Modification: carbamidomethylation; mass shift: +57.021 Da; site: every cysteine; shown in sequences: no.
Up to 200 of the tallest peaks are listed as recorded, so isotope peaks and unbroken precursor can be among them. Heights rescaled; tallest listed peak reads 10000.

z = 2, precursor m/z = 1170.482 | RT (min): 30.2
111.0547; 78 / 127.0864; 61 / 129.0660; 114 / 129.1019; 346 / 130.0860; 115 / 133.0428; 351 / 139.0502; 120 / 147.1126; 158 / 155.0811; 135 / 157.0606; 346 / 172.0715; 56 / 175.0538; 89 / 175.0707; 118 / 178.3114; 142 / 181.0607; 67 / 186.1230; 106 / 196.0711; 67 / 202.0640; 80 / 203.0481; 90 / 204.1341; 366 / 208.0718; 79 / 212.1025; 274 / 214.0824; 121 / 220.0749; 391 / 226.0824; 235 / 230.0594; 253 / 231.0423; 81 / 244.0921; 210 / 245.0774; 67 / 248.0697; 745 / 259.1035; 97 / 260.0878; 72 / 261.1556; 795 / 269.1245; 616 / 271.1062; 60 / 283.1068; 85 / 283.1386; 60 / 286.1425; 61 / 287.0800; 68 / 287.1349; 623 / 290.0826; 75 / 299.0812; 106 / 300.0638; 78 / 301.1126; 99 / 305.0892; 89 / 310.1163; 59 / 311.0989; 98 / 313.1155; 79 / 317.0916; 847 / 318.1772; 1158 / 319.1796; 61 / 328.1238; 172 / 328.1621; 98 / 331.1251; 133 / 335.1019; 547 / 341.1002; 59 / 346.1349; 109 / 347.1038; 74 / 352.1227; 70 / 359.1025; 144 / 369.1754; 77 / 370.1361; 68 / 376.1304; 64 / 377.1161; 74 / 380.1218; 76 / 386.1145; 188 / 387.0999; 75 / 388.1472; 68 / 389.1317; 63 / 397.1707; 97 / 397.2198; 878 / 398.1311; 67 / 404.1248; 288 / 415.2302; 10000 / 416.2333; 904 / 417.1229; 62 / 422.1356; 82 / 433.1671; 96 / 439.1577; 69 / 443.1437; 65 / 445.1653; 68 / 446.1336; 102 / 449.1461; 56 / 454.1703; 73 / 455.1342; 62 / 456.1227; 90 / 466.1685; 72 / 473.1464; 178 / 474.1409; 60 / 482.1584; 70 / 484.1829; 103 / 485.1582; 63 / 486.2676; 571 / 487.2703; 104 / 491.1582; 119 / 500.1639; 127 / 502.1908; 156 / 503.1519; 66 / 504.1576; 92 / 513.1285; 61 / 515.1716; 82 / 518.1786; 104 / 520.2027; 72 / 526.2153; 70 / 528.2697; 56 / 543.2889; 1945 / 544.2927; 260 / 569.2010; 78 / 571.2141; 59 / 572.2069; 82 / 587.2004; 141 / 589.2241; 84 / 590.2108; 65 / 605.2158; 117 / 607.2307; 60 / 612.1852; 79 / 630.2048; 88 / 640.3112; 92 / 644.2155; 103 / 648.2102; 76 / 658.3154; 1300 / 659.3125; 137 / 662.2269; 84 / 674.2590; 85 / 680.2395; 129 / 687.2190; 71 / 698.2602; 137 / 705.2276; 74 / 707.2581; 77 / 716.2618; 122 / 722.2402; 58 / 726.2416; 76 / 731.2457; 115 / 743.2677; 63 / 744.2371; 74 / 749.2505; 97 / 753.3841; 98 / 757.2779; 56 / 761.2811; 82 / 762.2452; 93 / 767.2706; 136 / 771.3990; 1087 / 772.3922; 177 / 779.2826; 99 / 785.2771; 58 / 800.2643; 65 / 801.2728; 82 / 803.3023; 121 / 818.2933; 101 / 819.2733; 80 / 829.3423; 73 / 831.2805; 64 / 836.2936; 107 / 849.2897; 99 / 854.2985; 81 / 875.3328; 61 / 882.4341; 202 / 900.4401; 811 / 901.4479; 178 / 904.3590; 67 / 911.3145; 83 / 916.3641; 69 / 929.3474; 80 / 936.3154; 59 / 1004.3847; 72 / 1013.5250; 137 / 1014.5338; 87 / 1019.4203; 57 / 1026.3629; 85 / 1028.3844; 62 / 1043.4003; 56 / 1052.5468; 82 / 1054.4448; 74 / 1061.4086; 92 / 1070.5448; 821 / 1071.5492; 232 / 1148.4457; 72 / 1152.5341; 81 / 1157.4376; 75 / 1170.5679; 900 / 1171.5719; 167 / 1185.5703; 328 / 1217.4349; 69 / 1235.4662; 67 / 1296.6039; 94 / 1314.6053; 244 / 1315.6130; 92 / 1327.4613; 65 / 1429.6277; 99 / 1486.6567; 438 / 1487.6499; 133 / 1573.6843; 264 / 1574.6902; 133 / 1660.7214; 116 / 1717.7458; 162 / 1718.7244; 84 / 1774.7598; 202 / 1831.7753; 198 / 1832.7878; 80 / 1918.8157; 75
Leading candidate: CSSSSGGGSSGDEDGLELDGAPGGGK
ID confidence: 99%
PTMs: only the fixed ones | Elemental formula: C89H142N28O44S | Matched intensity: 70% | Bond coverage: 24 of 25 | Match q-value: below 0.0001 | Taxon: Homo sapiens | Observed mass: 2338.949 Da | Residues whose order the peaks leave open: C1-S2
Annotated peaks:
mz,ion
147.1126,y1
204.1341,y2
261.1556,y3
318.1772,y4
415.2302,y5
486.2676,y6
543.2889,y7
658.3154,y8
771.3990,y9
900.4401,y10
1013.5250,y11
1070.5448,y12
1185.5703,y13
1314.6053,y14
1429.6277,y15
1486.6567,y16
1573.6843,y17
1660.7214,y18
1717.7458,y19
1774.7598,y20
1831.7753,y21
1918.8157,y22
248.0697,b2
335.1019,b3
422.1356,b4
767.2706,b9
854.2985,b10
911.3145,b11
129.1019,y1-H2O
130.0860,y1-NH3
186.1230,y2-H2O
640.3112,y8-H2O
753.3841,y9-H2O
882.4341,y10-H2O
1052.5468,y12-H2O
1296.6039,y14-H2O
230.0594,b2-H2O
317.0916,b3-H2O
404.1248,b4-H2O
491.1582,b5-H2O
662.2269,b8-H2O
749.2505,b9-H2O
133.0428,a1
220.0749,a2
127.0864,PG-CO internal
129.0660,GA internal
155.0811,PG internal
157.0606,SS-H2O internal
172.0715,GGG internal
175.0707,SS internal
212.1025,PGG internal
244.0921,DGA internal
245.0774,DE internal
259.1035,SGGG internal
260.0878,SGD internal
269.1245,PGGG internal
283.1386,GAPG internal
389.1317,SGDE internal
417.1229,GDED internal
319.1796,y4 M+1
416.2333,y5 M+1
487.2703,y6 M+1
544.2927,y7 M+1
901.4479,y10 M+1
1014.5338,y11 M+1
1071.5492,y12 M+1
1315.6130,y14 M+1
1487.6499,y16 M+1
1574.6902,y17 M+1
1832.7878,y21 M+1

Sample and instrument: Sample species: Homo sapiens. Conditions of this sample: strain: HEK293T; material: cells; genotype: overexpression of Flag-tagged Amuc_2172; treatment: bait: Flag-Amuc_2172; extract: anti-Flag immunoprecipitation. Digestion protease: trypsin. Acquired on Orbitrap Fusion Lumos with HCD.